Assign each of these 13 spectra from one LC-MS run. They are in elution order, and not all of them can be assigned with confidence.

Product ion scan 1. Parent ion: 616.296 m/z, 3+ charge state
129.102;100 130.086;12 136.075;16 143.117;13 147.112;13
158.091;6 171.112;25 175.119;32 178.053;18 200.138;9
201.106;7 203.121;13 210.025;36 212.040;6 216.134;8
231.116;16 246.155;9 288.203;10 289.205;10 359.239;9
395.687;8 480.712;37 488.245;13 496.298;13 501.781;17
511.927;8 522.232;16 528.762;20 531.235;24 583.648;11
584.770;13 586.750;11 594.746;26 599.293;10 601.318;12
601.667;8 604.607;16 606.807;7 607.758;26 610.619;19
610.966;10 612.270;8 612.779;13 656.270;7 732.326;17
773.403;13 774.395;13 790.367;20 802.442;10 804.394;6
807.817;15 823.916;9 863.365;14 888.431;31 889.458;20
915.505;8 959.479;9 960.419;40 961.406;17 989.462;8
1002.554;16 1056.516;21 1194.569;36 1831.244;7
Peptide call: SGSKQSTNPADNYHLAR at M+1, 85%
Bonds covered: 8 of 16
Peak annotations: {"136.075": "imm. Y", "158.091": "y1-NH3", "175.119": "y1", "246.155": "y2", "359.239": "y3", "395.687": "b8++", "488.245": "b5", "496.298": "y4", "528.762": "y9++", "773.403": "y6", "790.367": "b8", "888.431": "y7", "1056.516": "y9"}

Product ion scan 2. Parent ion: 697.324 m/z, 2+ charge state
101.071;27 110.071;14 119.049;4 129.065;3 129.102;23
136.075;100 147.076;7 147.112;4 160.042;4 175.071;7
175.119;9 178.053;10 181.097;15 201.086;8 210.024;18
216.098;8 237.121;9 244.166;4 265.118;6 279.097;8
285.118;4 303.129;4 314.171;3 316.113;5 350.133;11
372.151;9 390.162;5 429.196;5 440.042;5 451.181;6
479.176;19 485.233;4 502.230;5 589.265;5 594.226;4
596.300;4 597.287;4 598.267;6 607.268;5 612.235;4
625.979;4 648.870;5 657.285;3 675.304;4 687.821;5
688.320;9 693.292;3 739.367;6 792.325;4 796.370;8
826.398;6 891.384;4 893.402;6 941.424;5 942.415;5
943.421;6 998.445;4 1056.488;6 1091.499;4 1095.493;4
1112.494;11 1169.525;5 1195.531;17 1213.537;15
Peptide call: SSQSLVHSNGNTY, 50%; SSQSIVHSNGNTY, 50%
These differ only by I and L, which have the same mass.
Peak annotations, taking the likeliest candidate: {"101.071": "imm. Q", "110.071": "imm. H", "136.075": "imm. Y", "147.076": "a2", "175.071": "b2", "265.118": "y2-H2O", "285.118": "b3-H2O", "303.129": "b3", "372.151": "b4-H2O", "390.162": "b4", "485.233": "b5-H2O", "598.267": "b12-NH3++", "688.320": "prec-H2O++", "739.367": "b7", "792.325": "y7", "826.398": "b8", "891.384": "y8", "1091.499": "y10", "1195.531": "b12-NH3"}

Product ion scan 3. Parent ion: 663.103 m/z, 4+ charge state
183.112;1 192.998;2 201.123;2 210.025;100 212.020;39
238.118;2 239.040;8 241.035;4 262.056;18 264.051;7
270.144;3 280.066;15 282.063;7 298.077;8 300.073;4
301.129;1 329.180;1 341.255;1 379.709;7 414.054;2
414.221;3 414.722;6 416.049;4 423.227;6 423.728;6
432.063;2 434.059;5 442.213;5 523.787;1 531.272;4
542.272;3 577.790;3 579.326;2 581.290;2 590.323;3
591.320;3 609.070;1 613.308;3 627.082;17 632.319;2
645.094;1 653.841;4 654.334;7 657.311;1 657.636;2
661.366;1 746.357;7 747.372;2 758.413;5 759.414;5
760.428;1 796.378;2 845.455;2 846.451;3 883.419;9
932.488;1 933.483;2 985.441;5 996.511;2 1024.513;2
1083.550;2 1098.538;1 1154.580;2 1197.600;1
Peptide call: unknown

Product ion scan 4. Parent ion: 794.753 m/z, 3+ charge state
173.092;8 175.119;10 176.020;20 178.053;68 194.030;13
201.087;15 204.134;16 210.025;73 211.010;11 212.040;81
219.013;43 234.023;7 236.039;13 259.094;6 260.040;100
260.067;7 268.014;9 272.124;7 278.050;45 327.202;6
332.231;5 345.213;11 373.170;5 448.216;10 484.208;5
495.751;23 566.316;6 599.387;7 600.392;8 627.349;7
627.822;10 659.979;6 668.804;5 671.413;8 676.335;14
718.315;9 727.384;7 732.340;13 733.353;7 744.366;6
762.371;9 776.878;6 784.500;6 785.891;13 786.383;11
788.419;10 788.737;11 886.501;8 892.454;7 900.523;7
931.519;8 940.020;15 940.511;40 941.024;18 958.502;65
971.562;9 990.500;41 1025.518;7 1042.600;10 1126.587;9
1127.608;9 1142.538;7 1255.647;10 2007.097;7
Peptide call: AEATEPLKSAKPGQEEDGPLKGK at M+2, 90%
Bonds covered: 9 of 22
Peak annotations: {"173.092": "a2", "201.087": "b2", "204.134": "y2", "272.124": "b3", "332.231": "y3", "373.170": "b4", "484.208": "b5-H2O", "599.387": "y6", "600.392": "y6 iso1", "627.822": "y12++", "727.384": "y14++", "940.020": "y18++"}

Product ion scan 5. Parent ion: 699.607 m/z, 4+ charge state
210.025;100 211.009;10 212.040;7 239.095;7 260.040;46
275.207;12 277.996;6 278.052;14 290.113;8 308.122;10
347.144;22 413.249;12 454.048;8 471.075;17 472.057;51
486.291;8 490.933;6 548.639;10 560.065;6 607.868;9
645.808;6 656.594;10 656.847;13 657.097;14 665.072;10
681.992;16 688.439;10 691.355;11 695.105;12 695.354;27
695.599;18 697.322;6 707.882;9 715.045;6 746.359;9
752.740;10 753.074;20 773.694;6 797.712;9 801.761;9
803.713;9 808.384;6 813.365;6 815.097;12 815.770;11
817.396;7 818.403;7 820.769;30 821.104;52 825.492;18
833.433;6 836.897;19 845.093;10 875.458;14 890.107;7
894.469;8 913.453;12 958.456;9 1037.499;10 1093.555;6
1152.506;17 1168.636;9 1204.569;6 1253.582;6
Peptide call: unknown

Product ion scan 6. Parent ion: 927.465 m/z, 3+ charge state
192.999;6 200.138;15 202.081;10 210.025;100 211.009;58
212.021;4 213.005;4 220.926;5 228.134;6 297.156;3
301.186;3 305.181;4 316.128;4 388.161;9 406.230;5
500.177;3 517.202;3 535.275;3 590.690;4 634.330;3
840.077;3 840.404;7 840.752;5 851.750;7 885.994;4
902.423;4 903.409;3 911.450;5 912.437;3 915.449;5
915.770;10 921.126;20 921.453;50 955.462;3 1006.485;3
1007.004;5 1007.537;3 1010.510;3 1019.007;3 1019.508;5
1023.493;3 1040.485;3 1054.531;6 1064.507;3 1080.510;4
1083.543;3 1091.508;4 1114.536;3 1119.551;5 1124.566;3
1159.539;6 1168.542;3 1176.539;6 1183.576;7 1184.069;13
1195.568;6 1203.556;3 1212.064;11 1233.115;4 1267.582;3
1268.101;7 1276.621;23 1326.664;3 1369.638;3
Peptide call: QVSVEEAKNRAEQWNVNYVETSAK at M+1, 99%
Bonds covered: 12 of 23
Peak annotations: {"200.138": "a2", "228.134": "b2", "297.156": "b3-H2O", "305.181": "y3", "406.230": "y4", "535.275": "y5", "634.330": "y6", "911.450": "y8", "921.126": "prec-H2O+++", "921.453": "prec-NH3+++", "1010.510": "y9", "1019.007": "y17++", "1019.508": "y17++ iso1", "1054.531": "y18++", "1064.507": "b18-H2O++", "1114.536": "b19-NH3++", "1124.566": "y10", "1183.576": "y20++", "1184.069": "y20++ iso1", "1233.115": "y21++", "1268.101": "y22-NH3++", "1276.621": "y22++"}

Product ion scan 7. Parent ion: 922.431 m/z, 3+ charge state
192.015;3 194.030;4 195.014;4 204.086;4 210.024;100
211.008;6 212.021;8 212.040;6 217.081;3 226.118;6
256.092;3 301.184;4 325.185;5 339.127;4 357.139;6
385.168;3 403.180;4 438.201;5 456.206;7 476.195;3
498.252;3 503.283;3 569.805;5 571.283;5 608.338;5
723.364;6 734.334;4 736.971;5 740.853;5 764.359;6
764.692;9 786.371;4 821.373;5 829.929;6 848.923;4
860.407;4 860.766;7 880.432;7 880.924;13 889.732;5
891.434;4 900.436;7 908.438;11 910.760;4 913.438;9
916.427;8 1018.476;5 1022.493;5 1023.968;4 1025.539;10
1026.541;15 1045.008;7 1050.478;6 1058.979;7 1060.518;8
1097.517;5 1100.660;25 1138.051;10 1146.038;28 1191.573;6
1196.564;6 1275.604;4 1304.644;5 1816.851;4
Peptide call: VN[+0.9840]GTTPC[+57.0215]AFPTHYEEALKDEEKAGV at M+1, 90%
Bonds covered: 7 of 24
Peak annotations: {"456.206": "b5-H2O", "503.283": "y5", "571.283": "b6", "740.853": "y13++", "908.438": "y16++", "916.427": "prec-NH3+++", "1097.517": "y19++", "1146.038": "y20++", "1196.564": "y21++", "1275.604": "y23++"}

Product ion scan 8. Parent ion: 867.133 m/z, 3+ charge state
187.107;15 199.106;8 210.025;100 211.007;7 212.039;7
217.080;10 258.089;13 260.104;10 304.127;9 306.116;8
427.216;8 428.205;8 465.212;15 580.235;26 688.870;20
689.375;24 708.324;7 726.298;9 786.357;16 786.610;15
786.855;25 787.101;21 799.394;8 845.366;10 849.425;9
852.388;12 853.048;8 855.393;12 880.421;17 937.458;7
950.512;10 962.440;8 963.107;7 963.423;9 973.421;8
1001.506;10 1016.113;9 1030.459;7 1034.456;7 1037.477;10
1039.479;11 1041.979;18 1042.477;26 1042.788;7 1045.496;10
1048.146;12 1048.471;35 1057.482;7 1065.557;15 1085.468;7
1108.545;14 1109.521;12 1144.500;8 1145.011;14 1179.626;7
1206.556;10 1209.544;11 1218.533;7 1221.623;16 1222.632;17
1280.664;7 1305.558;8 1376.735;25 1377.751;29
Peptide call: GAMLTNTGKYAIPTIDAEAYAIGKK at M+2, 60%
Peak annotations: {"260.104": "b3", "688.870": "y13++", "689.375": "y13++ iso1", "950.512": "y9", "1065.557": "y10", "1108.545": "b11", "1221.623": "b12", "1222.632": "b12 iso1", "1376.735": "y13"}

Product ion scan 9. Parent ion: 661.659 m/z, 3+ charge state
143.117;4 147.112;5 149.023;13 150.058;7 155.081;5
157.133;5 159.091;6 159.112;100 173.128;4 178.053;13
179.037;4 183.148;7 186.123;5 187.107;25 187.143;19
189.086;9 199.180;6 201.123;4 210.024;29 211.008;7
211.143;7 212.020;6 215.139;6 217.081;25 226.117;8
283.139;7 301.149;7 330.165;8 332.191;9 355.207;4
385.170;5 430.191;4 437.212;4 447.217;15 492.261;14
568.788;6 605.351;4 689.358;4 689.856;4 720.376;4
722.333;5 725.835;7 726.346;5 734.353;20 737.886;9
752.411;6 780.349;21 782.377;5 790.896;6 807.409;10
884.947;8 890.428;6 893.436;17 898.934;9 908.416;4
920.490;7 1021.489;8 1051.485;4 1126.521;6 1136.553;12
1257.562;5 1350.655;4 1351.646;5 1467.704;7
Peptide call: SVSELPIMHQDWLNGKE, 90%
Bonds covered: 6 of 16; Peptide ends: one end was not made by the enzyme
Peak annotations: {"159.091": "imm. W", "159.112": "a2", "187.107": "b2", "330.165": "internal SEL", "385.170": "b4-H2O", "430.191": "y4-NH3", "447.217": "y4", "725.835": "y12-NH3++", "734.353": "y12++", "782.377": "y13-NH3++", "790.896": "y13++", "898.934": "y15++", "1126.521": "y9", "1257.562": "y10", "1467.704": "y12"}

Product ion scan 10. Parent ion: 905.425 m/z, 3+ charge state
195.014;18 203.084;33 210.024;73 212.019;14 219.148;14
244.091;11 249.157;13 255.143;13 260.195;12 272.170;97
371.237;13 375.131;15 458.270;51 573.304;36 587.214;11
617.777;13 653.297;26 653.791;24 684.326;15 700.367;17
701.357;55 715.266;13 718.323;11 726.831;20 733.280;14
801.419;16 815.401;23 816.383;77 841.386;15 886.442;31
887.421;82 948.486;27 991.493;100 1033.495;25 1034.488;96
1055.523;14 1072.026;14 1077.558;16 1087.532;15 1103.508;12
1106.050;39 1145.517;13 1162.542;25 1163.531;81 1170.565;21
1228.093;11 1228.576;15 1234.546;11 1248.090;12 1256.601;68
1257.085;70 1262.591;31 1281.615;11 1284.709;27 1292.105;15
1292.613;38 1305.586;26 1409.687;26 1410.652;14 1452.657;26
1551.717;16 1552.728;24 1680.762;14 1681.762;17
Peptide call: MAGDETQPTRFAFVEFADQN[+0.9840]SVPR, 98%
Bonds covered: 19 of 23
Peak annotations: {"203.084": "b2", "244.091": "internal DQ", "255.143": "y2-NH3", "272.170": "y2", "371.237": "y3", "375.131": "b4", "458.270": "y4", "573.304": "y5", "587.214": "b6-H2O", "617.777": "b11++", "653.297": "b12++", "684.326": "y6-NH3", "701.357": "y6", "715.266": "b7-H2O", "718.323": "b13-NH3++", "726.831": "b13++", "733.280": "b7", "816.383": "y7", "887.421": "y8", "991.493": "y17++", "1034.488": "y9", "1055.523": "y18++", "1106.050": "y19++", "1145.517": "y10-H2O", "1163.531": "y10", "1170.565": "y20++", "1228.093": "y21++", "1234.546": "b11", "1248.090": "y22-NH3++", "1256.601": "y22++", "1262.591": "y11", "1292.105": "y23++", "1292.613": "y23++ iso1", "1305.586": "b12", "1409.687": "y12", "1452.657": "b13", "1551.717": "b14", "1552.728": "b14 iso1", "1680.762": "b15", "1681.762": "b15 iso1"}

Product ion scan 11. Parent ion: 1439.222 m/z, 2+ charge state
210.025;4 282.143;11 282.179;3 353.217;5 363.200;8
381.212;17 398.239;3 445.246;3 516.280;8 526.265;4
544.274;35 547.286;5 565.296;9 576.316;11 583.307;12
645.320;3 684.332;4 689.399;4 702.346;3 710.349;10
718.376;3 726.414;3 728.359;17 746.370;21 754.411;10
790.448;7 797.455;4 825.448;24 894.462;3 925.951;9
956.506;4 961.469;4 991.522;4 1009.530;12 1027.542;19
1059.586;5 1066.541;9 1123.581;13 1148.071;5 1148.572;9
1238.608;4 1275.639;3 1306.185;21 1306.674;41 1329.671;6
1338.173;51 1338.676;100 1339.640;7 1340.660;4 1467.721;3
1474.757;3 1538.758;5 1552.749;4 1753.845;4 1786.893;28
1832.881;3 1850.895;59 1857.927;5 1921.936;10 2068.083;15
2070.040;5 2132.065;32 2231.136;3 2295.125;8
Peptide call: TTPPSVYPLAPGSAAQTN[+0.9840]SM[+15.9949]VTLGC[+57.0215]LVK, 90%
Bonds covered: 12 of 27
Peak annotations: {"282.143": "b3-H2O", "282.179": "internal PLA", "381.212": "internal PPSV", "445.246": "internal YPLA", "544.274": "internal PPSVY", "565.296": "b6-H2O", "576.316": "y5", "583.307": "b6", "689.399": "y6", "718.376": "a7", "728.359": "b7-H2O", "746.370": "b7", "790.448": "y7", "925.951": "y18++", "956.506": "b9", "961.469": "y19++", "1009.530": "b10-H2O", "1027.542": "b10", "1059.586": "y10-CH4SO", "1066.541": "y21++", "1123.581": "y10", "1148.071": "y22++", "1148.572": "y22++ iso1", "1238.608": "y11", "1338.173": "y26++", "1338.676": "y26++ iso1", "1467.721": "y13", "1474.757": "y14-CH4SO", "1753.845": "y17", "1786.893": "y18-CH4SO", "1832.881": "y18-H2O", "1850.895": "y18", "1857.927": "y19-CH4SO", "1921.936": "y19", "2132.065": "y21", "2231.136": "y22-CH4SO", "2295.125": "y22"}

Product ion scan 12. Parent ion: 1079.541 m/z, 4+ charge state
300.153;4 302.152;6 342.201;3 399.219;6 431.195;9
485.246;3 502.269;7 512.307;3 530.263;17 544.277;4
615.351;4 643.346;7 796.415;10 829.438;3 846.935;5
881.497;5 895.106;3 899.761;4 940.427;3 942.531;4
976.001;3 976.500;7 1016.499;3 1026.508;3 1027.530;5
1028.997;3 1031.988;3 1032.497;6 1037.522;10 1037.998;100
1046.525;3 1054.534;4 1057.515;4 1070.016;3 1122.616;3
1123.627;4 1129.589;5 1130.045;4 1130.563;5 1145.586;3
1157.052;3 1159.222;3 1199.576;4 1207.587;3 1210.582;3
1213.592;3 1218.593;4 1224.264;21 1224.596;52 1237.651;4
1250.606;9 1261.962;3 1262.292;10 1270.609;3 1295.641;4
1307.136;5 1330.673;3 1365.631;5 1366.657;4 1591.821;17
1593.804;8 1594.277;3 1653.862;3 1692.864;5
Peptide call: MGLEVIPVTSTTNKITAEDC[+57.0215]TMEVTPGAEIQDGRFNLFK at M+2, 85%
Bonds covered: 9 of 38
Peak annotations: {"300.153": "internal GLE", "302.152": "b3", "342.201": "internal LEV", "399.219": "internal GLEV", "431.195": "b4", "502.269": "a5", "530.263": "b5", "615.351": "a6", "643.346": "b6", "796.415": "y14++", "846.935": "y15++", "881.497": "y7", "1026.508": "y18++", "1157.052": "y20++", "1224.264": "y33+++", "1224.596": "y33+++ iso1", "1261.962": "y34+++", "1262.292": "y34+++ iso1", "1591.821": "y14", "1692.864": "y15"}

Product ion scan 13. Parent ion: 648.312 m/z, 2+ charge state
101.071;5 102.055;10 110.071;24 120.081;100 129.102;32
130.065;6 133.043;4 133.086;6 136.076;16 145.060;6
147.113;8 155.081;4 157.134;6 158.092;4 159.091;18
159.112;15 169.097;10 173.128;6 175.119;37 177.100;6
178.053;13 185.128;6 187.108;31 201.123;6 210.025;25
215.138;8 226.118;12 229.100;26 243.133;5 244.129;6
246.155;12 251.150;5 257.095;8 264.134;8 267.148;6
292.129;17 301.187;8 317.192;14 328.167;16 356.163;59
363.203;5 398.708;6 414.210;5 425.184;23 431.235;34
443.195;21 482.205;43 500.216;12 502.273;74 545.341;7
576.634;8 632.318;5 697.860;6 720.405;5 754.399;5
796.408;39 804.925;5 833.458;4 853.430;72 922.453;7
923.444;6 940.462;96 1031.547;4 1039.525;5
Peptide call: C[+39.9949]IVSGFFANAAR, 75%
Peak annotations: {"120.081": "imm. F", "145.060": "internal SG", "158.092": "y1-NH3", "159.112": "internal VS-CO", "169.097": "internal VS-H2O", "175.119": "y1", "187.108": "internal VS", "226.118": "internal VSG-H2O", "229.100": "a2", "244.129": "internal VSG", "246.155": "y2", "257.095": "b2", "292.129": "internal SGF", "317.192": "y3", "328.167": "a3", "356.163": "b3", "398.708": "y7++", "414.210": "y4-NH3", "425.184": "b4-H2O", "431.235": "y4", "443.195": "b4", "482.205": "b5-H2O", "500.216": "b5", "502.273": "y5", "632.318": "y6-NH3", "796.408": "y7", "853.430": "y8", "922.453": "y9-H2O", "923.444": "y9-NH3", "940.462": "y9", "1039.525": "y10"}

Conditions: Species in the dataset: Homo sapiens and Mus musculus. The proteins were cleaved with trypsin. The spectra were recorded on Q Exactive.